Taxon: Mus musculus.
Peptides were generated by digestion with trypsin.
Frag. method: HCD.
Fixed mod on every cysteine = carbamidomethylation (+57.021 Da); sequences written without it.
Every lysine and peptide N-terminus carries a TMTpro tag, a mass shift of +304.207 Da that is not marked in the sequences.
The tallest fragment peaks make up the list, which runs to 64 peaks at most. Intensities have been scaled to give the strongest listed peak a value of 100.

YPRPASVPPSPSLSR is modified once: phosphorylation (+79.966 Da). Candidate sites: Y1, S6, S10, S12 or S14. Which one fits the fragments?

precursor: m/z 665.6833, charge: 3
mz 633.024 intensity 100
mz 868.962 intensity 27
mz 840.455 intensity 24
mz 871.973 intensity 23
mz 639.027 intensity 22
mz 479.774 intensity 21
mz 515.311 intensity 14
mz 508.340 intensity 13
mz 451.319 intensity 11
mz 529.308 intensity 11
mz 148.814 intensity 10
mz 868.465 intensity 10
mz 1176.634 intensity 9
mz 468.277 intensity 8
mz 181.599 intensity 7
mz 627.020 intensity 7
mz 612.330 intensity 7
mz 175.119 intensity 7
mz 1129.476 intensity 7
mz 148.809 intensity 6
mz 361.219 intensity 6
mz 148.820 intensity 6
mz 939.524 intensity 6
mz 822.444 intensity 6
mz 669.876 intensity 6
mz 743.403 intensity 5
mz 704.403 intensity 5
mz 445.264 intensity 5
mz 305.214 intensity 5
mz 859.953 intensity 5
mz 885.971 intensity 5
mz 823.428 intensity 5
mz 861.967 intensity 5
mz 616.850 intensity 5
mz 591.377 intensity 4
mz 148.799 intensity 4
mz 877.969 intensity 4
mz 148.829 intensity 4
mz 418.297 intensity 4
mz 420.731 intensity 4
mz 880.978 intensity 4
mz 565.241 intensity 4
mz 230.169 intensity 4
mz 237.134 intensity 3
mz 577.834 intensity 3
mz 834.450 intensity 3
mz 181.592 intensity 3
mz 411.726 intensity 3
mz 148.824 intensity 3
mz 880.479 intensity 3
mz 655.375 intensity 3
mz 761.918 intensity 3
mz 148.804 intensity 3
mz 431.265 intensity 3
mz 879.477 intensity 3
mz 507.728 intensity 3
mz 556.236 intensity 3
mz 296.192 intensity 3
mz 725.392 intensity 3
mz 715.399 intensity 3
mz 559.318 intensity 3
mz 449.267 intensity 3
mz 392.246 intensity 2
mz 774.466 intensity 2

The site that agrees with y7 at 743.403, y8 at 840.455 and y9 at 939.524 is S6 and not S10. b3^2+ at 361.219, b5^2+ at 445.264 and b1 at 468.277 can be explained by S6 but not by Y1. y7 at 743.403, y8 at 840.455 and y9 at 939.524 can be explained by S6 but not by S12. The modified site is S6, giving YPRPAS[+79.9663]VPPSPSLSR.

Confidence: 99%
Ion assignments:
175.12	y1
559.32	y5
743.40	y7
840.46	y8
420.73	y8^2+
939.52	y9
468.28	b1
361.22	b3^2+
445.26	b5^2+
725.39	y7-H2O
822.44	y8-H2O
823.43	y8-NH3
411.73	y8-H2O^2+
1176.63	y12-H3PO4
715.40	y14-H3PO4^2+
704.40	b3-NH3
479.77	b6-H3PO4^2+
529.31	b7-H3PO4^2+
577.83	b8-H3PO4^2+
669.88	b10-H3PO4^2+
761.92	b12-H3PO4^2+
633.02	p-H3PO4^3+
305.21	whole tag